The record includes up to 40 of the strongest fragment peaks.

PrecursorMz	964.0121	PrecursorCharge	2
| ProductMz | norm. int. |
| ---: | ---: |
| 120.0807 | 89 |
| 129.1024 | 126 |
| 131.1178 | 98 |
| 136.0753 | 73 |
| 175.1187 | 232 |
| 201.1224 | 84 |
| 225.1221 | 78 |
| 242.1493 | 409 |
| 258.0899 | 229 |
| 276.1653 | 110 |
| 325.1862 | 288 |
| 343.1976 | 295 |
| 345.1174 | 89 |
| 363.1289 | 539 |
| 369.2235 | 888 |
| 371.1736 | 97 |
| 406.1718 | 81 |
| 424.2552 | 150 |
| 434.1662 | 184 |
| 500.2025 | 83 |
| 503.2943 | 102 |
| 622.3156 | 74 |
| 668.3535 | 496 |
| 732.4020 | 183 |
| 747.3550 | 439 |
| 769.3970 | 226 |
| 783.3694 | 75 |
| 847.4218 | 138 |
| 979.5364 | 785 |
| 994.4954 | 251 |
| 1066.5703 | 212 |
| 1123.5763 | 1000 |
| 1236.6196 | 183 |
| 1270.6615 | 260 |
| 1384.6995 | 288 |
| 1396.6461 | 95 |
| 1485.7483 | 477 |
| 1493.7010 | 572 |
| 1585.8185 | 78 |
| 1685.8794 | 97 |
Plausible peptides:
- LQTVTNFGSPITPAMPPR: 99%
Formula: C86H139N23O25S
Error: +3.3 ppm
Cleavages seen: 11 of 17
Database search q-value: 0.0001
Marked peaks: 175.1187 = y1, 369.2235 = y3, 668.3535 = y6, 769.3970 = y7, 979.5364 = y9, 1066.5703 = y10, 1270.6615 = y12, 1384.6995 = y13, 1485.7483 = y14, 242.1493 = b2, 343.1976 = b3, 225.1221 = b2-NH3, 325.1862 = b3-H2O, 424.2552 = b4-H2O, 201.1224 = internal TV, 406.1718 = internal NFGS, 120.0807 = immonium F

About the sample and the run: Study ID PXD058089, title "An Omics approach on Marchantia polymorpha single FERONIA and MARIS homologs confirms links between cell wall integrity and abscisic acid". The analysed material came from Marchantia polymorpha. Digestion: trypsin. Which instrument and fragmentation? Q Exactive Plus and HCD.